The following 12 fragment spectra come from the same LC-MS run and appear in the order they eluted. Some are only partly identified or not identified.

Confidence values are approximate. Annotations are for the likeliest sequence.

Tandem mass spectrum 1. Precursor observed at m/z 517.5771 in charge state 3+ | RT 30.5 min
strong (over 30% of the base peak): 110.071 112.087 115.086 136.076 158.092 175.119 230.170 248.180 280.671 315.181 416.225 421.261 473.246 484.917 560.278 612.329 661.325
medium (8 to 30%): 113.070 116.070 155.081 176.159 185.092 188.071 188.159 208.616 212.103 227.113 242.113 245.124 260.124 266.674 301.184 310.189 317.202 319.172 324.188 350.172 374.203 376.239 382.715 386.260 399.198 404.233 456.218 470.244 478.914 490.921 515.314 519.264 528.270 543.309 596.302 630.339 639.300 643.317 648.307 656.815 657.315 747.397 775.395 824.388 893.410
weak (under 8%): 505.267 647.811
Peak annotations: 175.12 y1 | 319.17 y3 | 416.23 y4 | 208.62 y4++ | 473.25 y5 | 560.28 y6 | 661.33 y7 | 824.39 y8 | 317.20 b1 | 404.23 b2 | 280.67 b3++ | 158.09 y1-NH3 | 245.12 y2-NH3 | 399.20 y4-NH3 | 456.22 y5-NH3 | 643.32 y7-H2O | 893.41 y9-H3PO4 | 543.31 b3-NH3 | 315.18 b4-H3PO4++ | 519.26 b8-H3PO4++ | 596.30 b10-H3PO4++ | 376.24 a2 | 484.92 prec-H3PO4+++ | 155.08 int(GP) | 212.10 int(GPG) | 242.11 int(SGP) | 112.09 imm(R-NH3) | 136.08 imm(Y) | 230.17 tag ion
Call: [TMT6plex]-SSRS[Phospho]YTSGPGSR 0.99
Modifications: a TMT 6/10/11-plex tag on the N-terminus and phosphorylation on S4
Molecular formula: C57[13C]4H101N19[15N]O25P
Cleavages seen: 10 of 11
Species: Homo sapiens
Order taken from the database: G10-S11

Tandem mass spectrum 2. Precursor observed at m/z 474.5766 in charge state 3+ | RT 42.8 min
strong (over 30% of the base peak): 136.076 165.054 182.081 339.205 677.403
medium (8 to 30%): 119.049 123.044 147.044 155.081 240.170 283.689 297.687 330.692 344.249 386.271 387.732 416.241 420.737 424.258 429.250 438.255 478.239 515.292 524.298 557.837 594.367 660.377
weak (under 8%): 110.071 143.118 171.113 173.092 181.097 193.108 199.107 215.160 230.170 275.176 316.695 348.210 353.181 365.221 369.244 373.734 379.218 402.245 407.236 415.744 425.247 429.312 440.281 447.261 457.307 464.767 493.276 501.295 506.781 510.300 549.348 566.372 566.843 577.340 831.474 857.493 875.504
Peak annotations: 182.08 y1 | 386.27 b1 | 457.31 b2 | 594.37 b3 | 297.69 b3++ | 440.28 b2-NH3 | 577.34 b3-NH3 | 677.40 b4-H3PO4 | 339.21 b4-H3PO4++ | 387.73 b5-H3PO4++ | 875.50 b6-H3PO4 | 438.26 b6-H3PO4++ | 478.24 b6-H2O++ | 515.29 b8-H3PO4++ | 429.31 a2 | 566.37 a3 | 143.12 int(GI-CO) | 155.08 int(PG) | 171.11 int(GI) | 181.10 int(PT-H2O) | 199.11 int(PT) | 353.18 int(PTPG) | 110.07 imm(H) | 136.08 imm(Y) | 230.17 tag ion
Call: [TMT6plex]-RAHT[Phospho]PTPGIY 0.99
Modifications: a TMT 6/10/11-plex tag on the N-terminus and phosphorylation on T4
Molecular formula: C58[13C]4H98N16[15N]O19P
Cleavages seen: 4 of 9
Species: Homo sapiens
Order taken from the database: T4-I9

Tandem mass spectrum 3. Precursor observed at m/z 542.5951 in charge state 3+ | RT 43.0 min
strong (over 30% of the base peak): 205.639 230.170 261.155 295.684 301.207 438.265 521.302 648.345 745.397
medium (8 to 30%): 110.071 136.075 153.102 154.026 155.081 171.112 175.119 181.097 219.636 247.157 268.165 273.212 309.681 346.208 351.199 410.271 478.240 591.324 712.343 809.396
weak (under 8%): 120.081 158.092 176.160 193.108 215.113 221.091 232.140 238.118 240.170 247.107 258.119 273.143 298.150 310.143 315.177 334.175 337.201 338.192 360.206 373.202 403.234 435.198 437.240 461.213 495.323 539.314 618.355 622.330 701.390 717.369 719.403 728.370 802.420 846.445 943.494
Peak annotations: 175.12 y1 | 232.14 y2 | 712.34 y6 | 809.40 y7 | 301.21 b1 | 438.27 b2 | 219.64 b2++ | 310.14 b3++ | 158.09 y1-NH3 | 215.11 y2-NH3 | 315.18 y3-CH4SO | 478.24 y4-CH4SO | 591.32 y5-CH4SO | 648.35 y6-CH4SO | 745.40 y7-CH4SO | 846.45 y8-CH4SO | 943.49 y9-CH4SO | 521.30 b3-H3PO4 | 261.16 b3-H3PO4++ | 618.36 b4-H3PO4 | 309.68 b4-H3PO4++ | 719.40 b5-H3PO4 | 360.21 b5-H3PO4++ | 437.24 b7-H3PO4++ | 273.21 a1 | 410.27 a2 | 268.17 int(PGI) | 334.18 int(GIY) | 110.07 imm(H) | 136.08 imm(Y) | 230.17 tag ion
Call: [TMT6plex]-AHT[Phospho]PTPGIYM[Oxidation]GR 0.98
Modifications: a TMT 6/10/11-plex tag on the N-terminus, phosphorylation on T3 and oxidation on M10
Molecular formula: C65[13C]4H110N18[15N]O22PS
Cleavages seen: 7 of 11
Species: Homo sapiens
Order taken from the database: P4-T5, G7-M10

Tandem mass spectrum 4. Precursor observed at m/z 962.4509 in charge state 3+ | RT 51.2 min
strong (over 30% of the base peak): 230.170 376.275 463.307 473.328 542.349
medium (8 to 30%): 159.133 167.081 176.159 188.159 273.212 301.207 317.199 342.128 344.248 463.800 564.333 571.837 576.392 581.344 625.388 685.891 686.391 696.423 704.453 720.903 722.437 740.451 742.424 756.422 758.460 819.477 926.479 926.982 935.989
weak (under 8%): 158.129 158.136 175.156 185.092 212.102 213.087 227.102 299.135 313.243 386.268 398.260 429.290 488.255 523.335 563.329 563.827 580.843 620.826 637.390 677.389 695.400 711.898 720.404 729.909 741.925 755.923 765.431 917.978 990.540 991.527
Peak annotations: 376.28 y1 | 473.33 y2 | 386.27 b1 | 429.29 b3++ | 620.83 b6++ | 542.35 y3-H3PO4 | 740.45 y5-H3PO4 | 463.80 b4-H3PO4++ | 571.84 b6-H3PO4++ | 685.89 b8-H3PO4++ | 342.13 int(PED) | 230.17 tag ion
Call: [TMT6plex]-RK[TMT6plex]NS[Phospho]TDLDS[Phospho]APEDPTS[Phospho]PK[TMT6plex] 0.80; or [TMT6plex]-RK[TMT6plex]NST[Phospho]DLDS[Phospho]APEDPTS[Phospho]PK[TMT6plex] 0.05
Species: Homo sapiens

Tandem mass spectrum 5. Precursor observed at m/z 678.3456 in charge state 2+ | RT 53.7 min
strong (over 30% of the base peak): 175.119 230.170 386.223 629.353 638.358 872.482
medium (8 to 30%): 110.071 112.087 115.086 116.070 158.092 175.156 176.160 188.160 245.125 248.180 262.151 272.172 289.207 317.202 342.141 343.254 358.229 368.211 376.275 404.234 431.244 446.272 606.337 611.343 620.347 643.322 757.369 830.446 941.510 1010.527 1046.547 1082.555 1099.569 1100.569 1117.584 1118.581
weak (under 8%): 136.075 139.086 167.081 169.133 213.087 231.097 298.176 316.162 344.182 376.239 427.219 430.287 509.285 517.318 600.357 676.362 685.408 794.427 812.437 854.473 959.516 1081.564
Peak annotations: 175.12 y1 | 262.15 y2 | 446.27 y4 | 676.36 y6 | 872.48 y8 | 317.20 b1 | 158.09 y1-NH3 | 245.13 y2-NH3 | 316.16 y3-NH3 | 854.47 y8-H2O | 941.51 y9-H3PO4 | 386.22 b2-H3PO4 | 812.44 b6-H3PO4 | 289.21 a1 | 629.35 prec-H3PO4++ | 298.18 int(PVT) | 344.18 int(TEL) | 427.22 int(PVTE) | 611.34 int(PVTELA) | 112.09 imm(R-NH3) | 230.17 tag ion
Call: [TMT6plex]-SS[Phospho]PVTELASR 0.90; or [TMT6plex]-SSPVT[Phospho]ELASR 0.05
Modifications: a TMT 6/10/11-plex tag on the N-terminus and phosphorylation on S2
Molecular formula: C51[13C]4H96N14[15N]O22P
Cleavages seen: 6 of 9
Species: Homo sapiens
Order taken from the database: P3-V4, T5-E6, L7-A8

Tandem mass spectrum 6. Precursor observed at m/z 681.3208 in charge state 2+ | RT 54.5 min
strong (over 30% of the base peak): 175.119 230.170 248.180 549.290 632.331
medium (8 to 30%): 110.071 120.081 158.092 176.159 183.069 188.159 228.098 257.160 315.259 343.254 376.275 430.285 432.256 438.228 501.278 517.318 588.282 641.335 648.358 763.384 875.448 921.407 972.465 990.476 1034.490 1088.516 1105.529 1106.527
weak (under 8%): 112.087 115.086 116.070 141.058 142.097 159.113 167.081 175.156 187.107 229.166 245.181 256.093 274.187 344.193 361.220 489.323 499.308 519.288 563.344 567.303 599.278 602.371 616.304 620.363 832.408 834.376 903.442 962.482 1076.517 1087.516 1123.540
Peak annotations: 175.12 y1 | 274.19 y2 | 361.22 y3 | 432.26 y4 | 343.25 b1 | 430.29 b2 | 517.32 b3 | 648.36 b4 | 763.38 b5 | 158.09 y1-NH3 | 257.16 y2-NH3 | 344.19 y3-NH3 | 501.28 y5-H3PO4 | 616.30 y6-H3PO4 | 834.38 y8-H3PO4 | 921.41 y9-H3PO4 | 499.31 b3-H2O | 832.41 b6-H3PO4 | 903.44 b7-H3PO4 | 990.48 b8-H3PO4 | 315.26 a1 | 489.32 a3 | 620.36 a4 | 632.33 prec-H3PO4++ | 112.09 imm(R-NH3) | 230.17 tag ion
Call: [TMT6plex]-LSSMDS[Phospho]ASVR 0.99
Modifications: a TMT 6/10/11-plex tag on the N-terminus and phosphorylation on S6
Molecular formula: C49[13C]4H94N14[15N]O22PS
Cleavages seen: 9 of 9
Species: Homo sapiens
Order taken from the database: none

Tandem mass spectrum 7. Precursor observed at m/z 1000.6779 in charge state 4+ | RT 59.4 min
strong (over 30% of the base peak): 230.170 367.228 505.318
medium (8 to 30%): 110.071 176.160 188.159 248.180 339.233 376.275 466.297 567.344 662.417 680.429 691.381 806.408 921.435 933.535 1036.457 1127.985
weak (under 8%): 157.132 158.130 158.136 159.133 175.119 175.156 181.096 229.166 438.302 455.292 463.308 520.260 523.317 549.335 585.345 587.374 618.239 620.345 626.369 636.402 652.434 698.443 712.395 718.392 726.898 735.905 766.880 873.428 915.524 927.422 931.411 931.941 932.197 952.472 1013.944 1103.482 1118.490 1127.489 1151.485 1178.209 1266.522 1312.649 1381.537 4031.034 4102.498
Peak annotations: 376.28 y1 | 505.32 y2 | 620.35 y3 | 691.38 y4 | 806.41 y5 | 921.44 y6 | 1036.46 y7 | 1151.49 y8 | 1266.52 y9 | 1381.54 y10 | 927.42 y12++ | 1127.49 y16++ | 367.23 b1 | 466.30 b2 | 567.34 b3 | 680.43 b4 | 1118.49 y16-H2O++ | 549.34 b3-H2O | 662.42 b4-H2O | 933.54 b7-H3PO4 | 339.23 a1 | 438.30 a2 | 652.43 a4 | 873.43 int(PMGDK[TMT6plex]D) | 110.07 imm(H) | 230.17 tag ion
Call: [TMT6plex]-HVTLPSS[Phospho]PRS[Phospho]NT[Phospho]PMGDK[TMT6plex]DDDDDDDADEK[TMT6plex] 0.70; or [TMT6plex]-HVTLPS[Phospho]SPRS[Phospho]NT[Phospho]PMGDK[TMT6plex]DDDDDDDADEK[TMT6plex] 0.15
Species: Homo sapiens

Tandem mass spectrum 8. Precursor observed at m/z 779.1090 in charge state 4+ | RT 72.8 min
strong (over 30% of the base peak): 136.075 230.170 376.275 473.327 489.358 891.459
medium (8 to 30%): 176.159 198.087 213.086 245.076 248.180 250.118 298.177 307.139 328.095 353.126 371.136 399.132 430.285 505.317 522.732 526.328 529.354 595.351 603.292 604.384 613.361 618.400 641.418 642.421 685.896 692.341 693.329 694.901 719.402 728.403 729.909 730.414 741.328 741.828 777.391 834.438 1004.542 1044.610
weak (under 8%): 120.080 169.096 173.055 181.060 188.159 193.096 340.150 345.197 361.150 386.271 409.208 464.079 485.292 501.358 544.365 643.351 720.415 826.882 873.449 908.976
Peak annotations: 376.28 y1 | 489.36 y2 | 604.38 y3 | 834.44 y5 | 891.46 y6 | 1004.54 y7 | 386.27 b1 | 522.73 b6++ | 741.33 b11++ | 409.21 y5-NH3++ | 873.45 y6-H2O | 526.33 b3-H3PO4 | 693.33 b4-H3PO4 | 692.34 b11-H3PO4++ | 777.39 b13-H3PO4++ | 173.06 int(GD) | 136.08 imm(Y) | 230.17 tag ion | 741.83 b11++ 13C
Call: [TMT6plex]-RGT[Phospho]S[Phospho]PRPPEGGLGYS[Phospho]QLGDDDLK[TMT6plex] 0.45; or [TMT6plex]-RGT[Phospho]S[Phospho]PRPPEGGLGY[Phospho]SQLGDDDLK[TMT6plex] 0.45

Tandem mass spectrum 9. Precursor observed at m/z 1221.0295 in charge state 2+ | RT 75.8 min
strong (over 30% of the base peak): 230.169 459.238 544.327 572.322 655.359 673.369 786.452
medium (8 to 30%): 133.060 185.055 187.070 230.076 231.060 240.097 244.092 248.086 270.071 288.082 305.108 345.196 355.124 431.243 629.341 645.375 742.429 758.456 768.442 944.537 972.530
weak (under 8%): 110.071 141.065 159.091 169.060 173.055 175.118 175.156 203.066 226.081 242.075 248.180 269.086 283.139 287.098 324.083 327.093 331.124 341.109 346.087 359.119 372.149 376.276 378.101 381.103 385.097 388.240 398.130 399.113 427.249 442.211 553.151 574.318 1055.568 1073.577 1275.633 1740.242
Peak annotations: 345.20 b1 | 459.24 b2 | 572.32 b3 | 673.37 b4 | 786.45 b5 | 972.53 b6 | 1073.58 b7 | 1275.63 b9 | 442.21 b2-NH3 | 655.36 b4-H2O | 768.44 b5-H2O | 1055.57 b7-H2O | 431.24 a2 | 544.33 a3 | 645.38 a4 | 758.46 a5 | 944.54 a6 | 169.06 int(GE-H2O) | 185.06 int(SD-H2O) | 187.07 int(GE) | 203.07 int(SD) | 331.12 int(DSAG) | 159.09 imm(W) | 230.17 tag ion
Call: [TMT6plex]-DNLTLWTSDSAGEEC[Carbamidomethyl]DAAEGA 0.90
Modifications: a TMT 6/10/11-plex tag on the N-terminus and carbamidomethylation on C15
Molecular formula: C97[13C]4H154N25[15N]O42S
Cleavages seen: 8 of 20
Species: Homo sapiens
Order taken from the database: S8-D9, S10-A21

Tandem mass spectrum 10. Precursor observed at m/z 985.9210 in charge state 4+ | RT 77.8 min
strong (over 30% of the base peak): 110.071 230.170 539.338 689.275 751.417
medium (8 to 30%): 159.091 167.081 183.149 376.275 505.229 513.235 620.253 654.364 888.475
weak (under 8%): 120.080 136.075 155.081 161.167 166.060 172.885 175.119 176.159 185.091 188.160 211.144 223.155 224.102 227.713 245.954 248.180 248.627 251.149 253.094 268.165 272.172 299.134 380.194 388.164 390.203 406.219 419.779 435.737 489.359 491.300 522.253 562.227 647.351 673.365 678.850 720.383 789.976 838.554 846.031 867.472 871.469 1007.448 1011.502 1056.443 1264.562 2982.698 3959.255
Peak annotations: 376.28 y1 | 539.34 y2 | 654.36 y3 | 751.42 y4 | 888.48 y5 | 390.20 b1 | 505.23 b2 | 620.25 b3 | 435.74 y5-H2O++ | 689.28 b4-H3PO4 | 562.23 b7-H3PO4++ | 155.08 int(PG) | 167.08 int(PS-H2O) | 185.09 int(PS) | 223.16 int(LH-CO) | 251.15 int(LH) | 268.17 int(PGL) | 299.13 int(PSN) | 380.19 int(ELH) | 647.35 int(PGLELH) | 110.07 imm(H) | 136.08 imm(Y) | 159.09 imm(W) | 230.17 tag ion
Call: [TMT6plex]-C[Carbamidomethyl]DDS[Phospho]PRT[Phospho]PSNT[Phospho]PSAEADWSPGLELHPDYK[TMT6plex] 0.40; or [TMT6plex]-C[Carbamidomethyl]DDS[Phospho]PRT[Phospho]PSNTPSAEADWS[Phospho]PGLELHPDYK[TMT6plex] 0.20; or [TMT6plex]-C[Carbamidomethyl]DDS[Phospho]PRT[Phospho]PSNTPS[Phospho]AEADWSPGLELHPDYK[TMT6plex] 0.10; or [TMT6plex]-C[Carbamidomethyl]DDS[Phospho]PRT[Phospho]PS[Phospho]NTPSAEADWSPGLELHPDYK[TMT6plex] 0.10; or other 0.20

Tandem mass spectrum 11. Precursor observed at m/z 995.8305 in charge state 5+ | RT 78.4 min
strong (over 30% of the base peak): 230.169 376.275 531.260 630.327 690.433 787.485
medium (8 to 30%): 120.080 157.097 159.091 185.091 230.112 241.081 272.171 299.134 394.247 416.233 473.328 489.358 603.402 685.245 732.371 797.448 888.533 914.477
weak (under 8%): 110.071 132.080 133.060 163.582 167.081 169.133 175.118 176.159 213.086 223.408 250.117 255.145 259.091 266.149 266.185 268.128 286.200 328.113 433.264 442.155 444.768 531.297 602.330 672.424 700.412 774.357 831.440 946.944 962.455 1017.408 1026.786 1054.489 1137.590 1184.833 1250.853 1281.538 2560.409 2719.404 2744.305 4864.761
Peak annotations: 376.28 y1 | 489.36 y2 | 603.40 y3 | 690.43 y4 | 787.49 y5 | 394.25 y5++ | 888.53 y6 | 444.77 y6++ | 416.23 b2 | 531.26 b3 | 630.33 b4 | 672.42 y4-H2O | 1054.49 b8-H3PO4 | 602.33 a4 | 157.10 int(PS-CO) | 167.08 int(PS-H2O) | 185.09 int(PS) | 241.08 int(EE-H2O) | 259.09 int(EE) | 299.13 int(PSN) | 120.08 imm(F) | 159.09 imm(W) | 230.17 tag ion
Call: [TMT6plex]-GEDVPS[Phospho]EEEEEEEN[Deamidated]GFEDRK[TMT6plex]DDS[Phospho]DDDGGGWITPSNIK[TMT6plex] with an M+1 precursor 0.50; or [TMT6plex]-GEDVPS[Phospho]EEEEEEENGFEDRK[TMT6plex]DDS[Phospho]DDDGGGWITPSNIK[TMT6plex] with an M+2 precursor 0.35
Species: Homo sapiens

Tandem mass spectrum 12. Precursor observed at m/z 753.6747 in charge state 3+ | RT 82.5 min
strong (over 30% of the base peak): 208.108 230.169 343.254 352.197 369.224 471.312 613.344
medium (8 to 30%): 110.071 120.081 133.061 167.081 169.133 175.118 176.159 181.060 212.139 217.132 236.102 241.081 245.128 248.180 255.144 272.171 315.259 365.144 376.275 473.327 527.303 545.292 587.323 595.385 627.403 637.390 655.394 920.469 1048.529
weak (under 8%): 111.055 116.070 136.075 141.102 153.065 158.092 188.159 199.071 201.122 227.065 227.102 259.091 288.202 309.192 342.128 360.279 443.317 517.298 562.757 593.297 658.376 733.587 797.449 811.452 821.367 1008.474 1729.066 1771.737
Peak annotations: 175.12 y1 | 272.17 y2 | 369.22 y3 | 613.34 y5 | 343.25 b1 | 471.31 b2 | 655.39 b4 | 158.09 y1-NH3 | 255.14 y2-NH3 | 352.20 y3-NH3 | 637.39 b4-H2O | 811.45 b6-H3PO4 | 315.26 a1 | 443.32 a2 | 627.40 a4 | 217.13 int(PF-CO) | 227.10 int(PE) | 245.13 int(PF) | 120.08 imm(F) | 230.17 tag ion
Call: [TMT6plex]-LQPSSS[Phospho]PENS[Phospho]LDPFPPR with an M+2 precursor 0.70; or [TMT6plex]-LQPSS[Phospho]SPENS[Phospho]LDPFPPR with an M+2 precursor 0.20; or [TMT6plex]-LQPSS[Phospho]S[Phospho]PENSLDPFPPR with an M+2 precursor 0.05
Species: Homo sapiens

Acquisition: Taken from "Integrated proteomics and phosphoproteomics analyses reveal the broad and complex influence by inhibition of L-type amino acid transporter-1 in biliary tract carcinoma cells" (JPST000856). Species sampled: Homo sapiens. Recorded for this sample: strain: KKU-100; material: biliary tract cancer cells; extract: IMAC phosphopeptide enrichment. The digestion used trypsin. The instrument in this experiment was Q Exactive.